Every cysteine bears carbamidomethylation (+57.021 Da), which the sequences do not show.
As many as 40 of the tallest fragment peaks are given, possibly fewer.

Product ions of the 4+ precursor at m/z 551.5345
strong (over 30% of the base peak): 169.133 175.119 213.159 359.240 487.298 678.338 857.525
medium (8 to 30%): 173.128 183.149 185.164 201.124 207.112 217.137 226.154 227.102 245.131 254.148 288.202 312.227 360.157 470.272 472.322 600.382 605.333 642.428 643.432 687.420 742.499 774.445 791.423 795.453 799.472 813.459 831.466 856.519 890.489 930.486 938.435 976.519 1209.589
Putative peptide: [Delta:H(2)C(2)]-KHEALMSDLSAYGSSIQALR [75%]
Interpreted peaks: 175.119 is y1 | 288.202 is y2 | 359.240 is y3 | 470.272 is y4-NH3 | 487.298 is y4 | 600.382 is y5 | 605.333 is b5 | 687.420 is y6 | 774.445 is y7 | 813.459 is y8-H2O | 831.466 is y8 | 938.435 is b8 | 976.519 is y9-H2O | 1209.589 is b11

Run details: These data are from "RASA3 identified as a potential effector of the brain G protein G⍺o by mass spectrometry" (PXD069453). Sample source (organism): Mus musculus. Recorded for this sample: material: whole brain lysate immunoprecipitate; treatment: control IgG IP; extract: gel plug in-gel tryptic digest. Cleaved with trypsin. Mass spectrometer Q Exactive Plus, fragmentation HCD.